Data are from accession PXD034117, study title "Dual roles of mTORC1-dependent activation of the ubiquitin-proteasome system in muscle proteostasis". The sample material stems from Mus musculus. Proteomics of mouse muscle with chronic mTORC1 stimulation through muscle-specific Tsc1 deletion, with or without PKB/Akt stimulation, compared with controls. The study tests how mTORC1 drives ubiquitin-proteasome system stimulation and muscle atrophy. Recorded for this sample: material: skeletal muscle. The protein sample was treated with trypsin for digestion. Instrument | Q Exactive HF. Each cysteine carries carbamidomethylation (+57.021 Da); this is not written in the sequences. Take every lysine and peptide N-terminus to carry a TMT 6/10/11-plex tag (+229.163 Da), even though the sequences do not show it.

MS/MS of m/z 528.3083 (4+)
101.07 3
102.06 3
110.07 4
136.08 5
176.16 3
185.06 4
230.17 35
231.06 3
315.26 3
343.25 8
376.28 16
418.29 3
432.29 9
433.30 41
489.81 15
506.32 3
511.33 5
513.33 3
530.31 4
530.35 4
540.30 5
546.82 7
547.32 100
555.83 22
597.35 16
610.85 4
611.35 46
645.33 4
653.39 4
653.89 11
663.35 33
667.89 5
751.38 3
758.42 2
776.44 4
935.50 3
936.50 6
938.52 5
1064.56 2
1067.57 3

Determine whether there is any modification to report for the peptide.
No modification to report.

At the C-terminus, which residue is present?
Lysine (K).

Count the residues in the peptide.
Residue count: 12.

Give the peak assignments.
376.28 [y1 +K]; 433.30 [y2 +G]; 663.35 [y4 +DD]; 776.44 [y5 +L]; 343.25 [b1 +L]; 506.32 [b2 +Y]; 432.29 [b3++ +K]; 489.81 [b4++ +D]; 547.32 [b5++ +D]; 611.35 [b6++ +Q]; 667.89 [b7++ +L]; 530.31 [y3-H2O]; 758.42 [y5-H2O]; 315.26 [a1]; 231.06 [int(DD)]; 751.38 [int(YKDD)]; 101.07 [Imm-Q]; 136.08 [Imm-Y]; 230.17 [intact tag]

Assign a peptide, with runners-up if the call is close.
LYKDDQLLDDGK [high]

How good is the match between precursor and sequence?
Calc. m/z 528.3054, error +5.4 ppm.

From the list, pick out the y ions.
y1, y2, y4 and y5.

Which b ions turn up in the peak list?
b1, b2, b3, b4, b5, b6 and b7.